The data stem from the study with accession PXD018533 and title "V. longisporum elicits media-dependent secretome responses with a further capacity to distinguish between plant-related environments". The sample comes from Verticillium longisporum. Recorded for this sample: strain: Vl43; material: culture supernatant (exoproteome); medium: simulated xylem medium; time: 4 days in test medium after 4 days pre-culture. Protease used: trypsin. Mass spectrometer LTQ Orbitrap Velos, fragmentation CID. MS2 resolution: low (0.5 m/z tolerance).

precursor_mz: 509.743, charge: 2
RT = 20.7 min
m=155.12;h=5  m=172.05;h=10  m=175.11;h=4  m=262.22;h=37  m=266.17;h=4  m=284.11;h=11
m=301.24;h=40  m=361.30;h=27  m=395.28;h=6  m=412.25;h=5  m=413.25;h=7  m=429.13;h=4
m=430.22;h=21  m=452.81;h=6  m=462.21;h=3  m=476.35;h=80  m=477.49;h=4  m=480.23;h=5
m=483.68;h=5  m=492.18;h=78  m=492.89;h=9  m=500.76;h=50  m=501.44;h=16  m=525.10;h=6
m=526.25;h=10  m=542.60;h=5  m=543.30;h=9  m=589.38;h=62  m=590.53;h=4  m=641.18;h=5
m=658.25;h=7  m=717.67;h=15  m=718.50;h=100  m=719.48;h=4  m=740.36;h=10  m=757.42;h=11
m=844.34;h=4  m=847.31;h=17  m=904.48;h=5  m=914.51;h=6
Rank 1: NGEQ(+0.98)LDVSR - almost certain
Monoisotopic mass: 1017.4727 Da
Matched intensity: 77%
Cleavages seen: 8 of 8
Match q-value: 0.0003
Measured neutral mass: 1017.471 Da
Peak labels:
| m/z | ion |
|---|---|
| 175.11 | y1 |
| 262.22 | y2 |
| 361.30 | y3 |
| 476.35 | y4 |
| 589.38 | y5 |
| 718.50 | y6 |
| 847.31 | y7 |
| 904.48 | y8 |
| 452.81 | y8(2+) |
| 172.05 | b2 |
| 301.24 | b3 |
| 430.22 | b4 |
| 543.30 | b5 |
| 658.25 | b6 |
| 757.42 | b7 |
| 844.34 | b8 |
| 155.12 | b2-17 |
| 284.11 | b3-17 |
| 412.25 | b4-18 |
| 413.25 | b4-17 |
| 526.25 | b5-17 |
| 740.36 | b7-17 |
| 500.76 | precursor-18(2+) |
| 477.49 | y4 iso1 |
| 590.53 | y5 iso1 |
| 719.48 | y6 iso1 |